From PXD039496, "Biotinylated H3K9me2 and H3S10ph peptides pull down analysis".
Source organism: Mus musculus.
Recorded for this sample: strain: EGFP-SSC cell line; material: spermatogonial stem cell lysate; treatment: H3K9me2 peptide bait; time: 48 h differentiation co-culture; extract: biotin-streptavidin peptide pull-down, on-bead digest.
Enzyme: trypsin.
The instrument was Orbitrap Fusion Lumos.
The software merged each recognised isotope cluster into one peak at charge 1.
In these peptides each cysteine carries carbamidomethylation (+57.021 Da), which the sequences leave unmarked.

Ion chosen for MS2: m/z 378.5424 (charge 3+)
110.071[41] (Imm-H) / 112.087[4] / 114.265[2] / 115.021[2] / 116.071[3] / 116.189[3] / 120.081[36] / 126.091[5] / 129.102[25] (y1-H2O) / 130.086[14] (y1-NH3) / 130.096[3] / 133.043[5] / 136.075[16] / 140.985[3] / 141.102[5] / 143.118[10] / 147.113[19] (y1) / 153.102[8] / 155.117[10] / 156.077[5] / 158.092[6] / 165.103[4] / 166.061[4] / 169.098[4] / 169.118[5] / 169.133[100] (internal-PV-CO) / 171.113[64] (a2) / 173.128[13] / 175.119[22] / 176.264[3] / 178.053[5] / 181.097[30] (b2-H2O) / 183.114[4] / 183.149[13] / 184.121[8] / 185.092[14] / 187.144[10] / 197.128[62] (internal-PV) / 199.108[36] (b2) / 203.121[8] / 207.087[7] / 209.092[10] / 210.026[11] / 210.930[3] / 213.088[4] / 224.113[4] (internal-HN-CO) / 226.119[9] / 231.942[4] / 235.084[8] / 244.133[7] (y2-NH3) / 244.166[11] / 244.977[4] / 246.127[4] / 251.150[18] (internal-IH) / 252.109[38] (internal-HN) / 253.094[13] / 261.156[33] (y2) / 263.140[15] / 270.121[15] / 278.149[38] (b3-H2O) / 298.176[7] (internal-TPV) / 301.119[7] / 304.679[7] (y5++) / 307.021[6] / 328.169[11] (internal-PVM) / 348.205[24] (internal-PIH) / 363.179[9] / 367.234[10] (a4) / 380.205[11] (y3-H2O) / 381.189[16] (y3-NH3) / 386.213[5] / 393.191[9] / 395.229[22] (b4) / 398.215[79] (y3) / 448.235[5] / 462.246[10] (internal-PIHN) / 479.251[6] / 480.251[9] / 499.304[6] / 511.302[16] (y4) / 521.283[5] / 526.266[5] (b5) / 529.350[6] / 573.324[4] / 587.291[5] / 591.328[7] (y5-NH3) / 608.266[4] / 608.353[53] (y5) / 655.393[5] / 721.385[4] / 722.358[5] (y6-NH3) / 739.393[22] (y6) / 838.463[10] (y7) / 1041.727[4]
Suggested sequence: PTPVMPIHNK (0.99)
Modifications: none; Monoisotopic mass: 1132.6063 Da; Precursor error: -0.8 ppm; Explained intensity: 65%; Bonds covered: 8 of 9; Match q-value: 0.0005